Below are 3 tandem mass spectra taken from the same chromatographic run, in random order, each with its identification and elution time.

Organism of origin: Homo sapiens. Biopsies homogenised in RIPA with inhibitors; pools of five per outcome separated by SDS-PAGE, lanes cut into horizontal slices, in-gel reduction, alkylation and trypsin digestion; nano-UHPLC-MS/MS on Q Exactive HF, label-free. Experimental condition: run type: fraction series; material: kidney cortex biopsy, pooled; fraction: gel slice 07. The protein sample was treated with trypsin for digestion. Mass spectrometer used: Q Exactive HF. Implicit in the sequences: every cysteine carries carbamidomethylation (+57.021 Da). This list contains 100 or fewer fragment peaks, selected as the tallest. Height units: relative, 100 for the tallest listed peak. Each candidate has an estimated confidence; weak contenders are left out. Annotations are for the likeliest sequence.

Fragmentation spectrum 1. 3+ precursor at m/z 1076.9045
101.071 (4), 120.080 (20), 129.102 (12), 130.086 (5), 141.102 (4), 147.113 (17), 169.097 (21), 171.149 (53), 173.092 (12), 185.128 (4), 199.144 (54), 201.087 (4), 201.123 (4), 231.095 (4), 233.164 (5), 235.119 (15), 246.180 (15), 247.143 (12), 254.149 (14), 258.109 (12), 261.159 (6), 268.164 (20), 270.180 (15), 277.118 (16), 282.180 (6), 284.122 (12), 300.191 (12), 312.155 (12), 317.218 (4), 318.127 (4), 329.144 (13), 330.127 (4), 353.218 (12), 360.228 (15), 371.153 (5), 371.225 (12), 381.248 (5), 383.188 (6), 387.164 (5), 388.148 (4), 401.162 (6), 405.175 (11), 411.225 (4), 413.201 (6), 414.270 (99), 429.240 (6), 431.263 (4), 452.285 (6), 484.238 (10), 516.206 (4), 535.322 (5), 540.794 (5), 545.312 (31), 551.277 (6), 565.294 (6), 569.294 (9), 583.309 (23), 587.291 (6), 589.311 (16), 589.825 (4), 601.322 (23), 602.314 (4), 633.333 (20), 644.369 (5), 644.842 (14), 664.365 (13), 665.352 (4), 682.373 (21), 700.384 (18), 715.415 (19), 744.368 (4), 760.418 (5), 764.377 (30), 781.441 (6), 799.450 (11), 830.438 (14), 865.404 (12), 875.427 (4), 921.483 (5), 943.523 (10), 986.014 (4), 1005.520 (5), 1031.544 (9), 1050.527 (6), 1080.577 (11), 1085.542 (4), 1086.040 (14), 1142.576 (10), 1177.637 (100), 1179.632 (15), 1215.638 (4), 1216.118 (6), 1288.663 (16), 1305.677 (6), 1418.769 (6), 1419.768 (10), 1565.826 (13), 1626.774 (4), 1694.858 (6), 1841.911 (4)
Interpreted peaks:
y11: 1177.637
y4: 414.270
b2: 199.144
a2: 171.149
y5: 545.312
b7-18: 682.373
int PA: 169.097
int PHLDAV: 633.333
imm. F: 120.080
int PAV: 268.164
y7: 715.415
b7: 700.384
y1: 147.113
y11^2+: 589.311
int FE: 277.118
y12-17: 1288.663
y2: 246.180
b3: 270.180
int PH: 235.119
int LVF: 360.228
y8: 830.438
y12-17^2+: 644.842
int AEQ: 329.144
y14: 1565.826
b4-18: 353.218
b4: 371.225
int EQ: 258.109
y3-17: 300.191
int VF: 247.143
int AT: 173.092
y1-18: 129.102
int EQF: 405.175
y10: 1080.577
b8: 799.450
y13 M+1: 1419.768
y9: 943.523
b6-18: 569.294
y13: 1418.769
y12: 1305.677
y15: 1694.858
b8-18: 781.441
int FL: 261.159
b6: 587.291
int EQF-18: 387.164
y1-17: 130.086
int FL-28: 233.164
y10^2+: 540.794
y6: 644.369
y16^2+: 921.483
y3: 317.218
int AE: 201.087
int LA: 185.128
y19^2+: 1085.542
int TES: 318.127
int VFLA: 431.263
y21^2+: 1215.638
int PA-28: 141.102
int SL: 201.123
int TE: 231.095
imm. Q: 101.071
Peptide call: VVATESLVFLAEQFEFLQPHLDAVMPAVK (secure)
RT: 78.5 min

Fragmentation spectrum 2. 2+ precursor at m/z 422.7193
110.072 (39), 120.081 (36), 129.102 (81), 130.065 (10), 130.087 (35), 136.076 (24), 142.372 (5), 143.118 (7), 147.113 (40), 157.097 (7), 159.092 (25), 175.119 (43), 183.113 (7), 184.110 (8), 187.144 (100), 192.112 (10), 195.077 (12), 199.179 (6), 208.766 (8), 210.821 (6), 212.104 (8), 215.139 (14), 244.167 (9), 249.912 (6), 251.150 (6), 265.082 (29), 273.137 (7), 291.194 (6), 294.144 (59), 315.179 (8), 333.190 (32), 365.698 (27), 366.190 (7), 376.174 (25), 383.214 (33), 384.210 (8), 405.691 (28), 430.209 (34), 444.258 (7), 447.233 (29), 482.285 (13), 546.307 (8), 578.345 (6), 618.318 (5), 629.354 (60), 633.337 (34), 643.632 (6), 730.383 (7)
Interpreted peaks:
y1-18: 129.102
y1: 147.113
y1-17: 130.087
y5: 633.337
y3-17: 430.209
y2: 333.190
y3: 447.233
y6^2+: 365.698
imm. W: 159.092
b2-17: 195.077
a2: 184.110
y4: 546.307
b2: 212.104
y6: 730.383
Peptide call: NPSVNWK (secure)
RT: 30.1 min

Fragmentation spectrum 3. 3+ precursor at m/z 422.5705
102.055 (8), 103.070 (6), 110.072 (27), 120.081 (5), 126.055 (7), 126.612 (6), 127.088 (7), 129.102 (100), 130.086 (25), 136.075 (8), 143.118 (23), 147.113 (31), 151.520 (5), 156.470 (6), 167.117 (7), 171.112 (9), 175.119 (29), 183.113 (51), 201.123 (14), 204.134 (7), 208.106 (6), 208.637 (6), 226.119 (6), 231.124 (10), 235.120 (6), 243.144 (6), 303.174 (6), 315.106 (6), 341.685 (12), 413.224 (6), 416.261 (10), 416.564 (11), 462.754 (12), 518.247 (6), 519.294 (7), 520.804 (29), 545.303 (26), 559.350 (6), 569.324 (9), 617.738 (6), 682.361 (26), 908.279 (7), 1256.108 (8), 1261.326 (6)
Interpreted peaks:
y1: 175.119
imm. H: 110.072
y4: 545.303
y5: 682.361
a2: 201.123
y7^2+: 462.754
y5^2+: 341.685
prec-18^3+: 416.564
y3: 416.261
a1: 102.055
y8^2+: 519.294
y3^2+: 208.637
y2: 303.174
Peptide call: EVLNKHELQR (secure)
RT: 25.3 min